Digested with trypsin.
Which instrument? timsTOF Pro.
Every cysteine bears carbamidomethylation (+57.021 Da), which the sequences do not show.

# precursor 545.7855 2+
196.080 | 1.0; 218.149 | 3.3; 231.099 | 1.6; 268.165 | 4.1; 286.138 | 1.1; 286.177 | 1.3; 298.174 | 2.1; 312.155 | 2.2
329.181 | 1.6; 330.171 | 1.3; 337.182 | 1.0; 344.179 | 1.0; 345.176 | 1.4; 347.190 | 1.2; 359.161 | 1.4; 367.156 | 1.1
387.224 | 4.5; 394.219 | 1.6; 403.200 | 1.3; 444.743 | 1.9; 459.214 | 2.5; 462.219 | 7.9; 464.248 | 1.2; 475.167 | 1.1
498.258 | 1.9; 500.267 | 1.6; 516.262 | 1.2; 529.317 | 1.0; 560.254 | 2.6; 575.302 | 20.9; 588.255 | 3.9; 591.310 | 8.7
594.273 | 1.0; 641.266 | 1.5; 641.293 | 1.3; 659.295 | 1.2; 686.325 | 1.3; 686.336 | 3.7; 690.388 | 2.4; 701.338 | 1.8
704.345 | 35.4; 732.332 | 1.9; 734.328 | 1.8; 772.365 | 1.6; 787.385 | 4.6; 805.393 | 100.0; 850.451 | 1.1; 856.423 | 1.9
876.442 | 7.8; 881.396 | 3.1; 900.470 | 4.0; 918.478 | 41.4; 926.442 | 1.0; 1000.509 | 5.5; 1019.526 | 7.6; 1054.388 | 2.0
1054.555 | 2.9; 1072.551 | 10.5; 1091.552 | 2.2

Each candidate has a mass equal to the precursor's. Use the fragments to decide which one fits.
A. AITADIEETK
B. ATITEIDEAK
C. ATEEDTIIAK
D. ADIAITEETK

B, that is, ATITEIDEAK. Matching the b and y ions to the spectrum gives 4 for A, 12 for B, 3 for C and 1 for D.

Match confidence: 99%
Fragment matches: 218.149 y2, 231.099 internal TE, 268.165 b3-H2O, 286.177 b3, 329.181 y3-H2O, 344.179 internal ITE, 347.190 y3, 387.224 b4, 403.200 y7++, 462.219 y4, 498.258 b5-H2O, 516.262 b5, 575.302 y5, 686.336 y6-H2O, 704.345 y6, 787.385 y7-H2O, 805.393 y7, 900.470 y8-H2O, 918.478 y8, 926.442 b9-H2O, 1019.526 y9